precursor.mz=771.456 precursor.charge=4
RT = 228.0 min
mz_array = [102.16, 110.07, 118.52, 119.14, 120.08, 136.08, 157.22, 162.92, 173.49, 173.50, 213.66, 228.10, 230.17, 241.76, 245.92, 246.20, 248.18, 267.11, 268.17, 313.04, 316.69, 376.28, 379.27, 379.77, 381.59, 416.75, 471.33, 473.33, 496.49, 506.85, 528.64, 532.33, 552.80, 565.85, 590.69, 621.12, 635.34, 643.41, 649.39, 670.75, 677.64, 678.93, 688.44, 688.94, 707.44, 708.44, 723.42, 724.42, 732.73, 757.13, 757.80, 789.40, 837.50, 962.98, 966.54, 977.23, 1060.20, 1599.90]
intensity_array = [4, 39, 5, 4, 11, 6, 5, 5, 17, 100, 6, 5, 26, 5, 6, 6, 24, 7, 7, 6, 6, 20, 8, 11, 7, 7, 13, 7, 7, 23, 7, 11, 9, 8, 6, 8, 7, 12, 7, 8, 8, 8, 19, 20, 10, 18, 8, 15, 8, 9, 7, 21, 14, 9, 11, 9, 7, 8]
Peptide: (+229.16)-K(+229.16)GLIAAIC(+57.02)AGPTALLAHEIGFGSK(+229.16)
Confidence in the match: 90%
Competing matches: none in contention
Elemental formula: C132[13C]12H239N32[15N]3O36S | Monoisotopic mass: 3081.7981 Da | Share of listed intensity explained: 31% | Cleavages seen: 10 of 23 | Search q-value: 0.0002 | Taxon: Sus scrofa | Precursor neutral mass: 3081.795 Da
Ions assigned:
110.07  H immonium
230.17  tag ion
506.85  b6 2+
376.28  y1
724.42  y5
837.50  y6
471.33  b5 2+
643.41  b8 2+
120.08  F immonium
966.54  y7
707.44  b10 2+
678.93  b9 2+
379.27  b3 2+
649.39  y4-H2O

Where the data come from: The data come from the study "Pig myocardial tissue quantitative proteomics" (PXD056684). Origin (species): Sus scrofa domesticus. Sample conditions: strain: Large White; material: myocardial tissue. enzyme=trypsin. Measured on Orbitrap Fusion (HCD).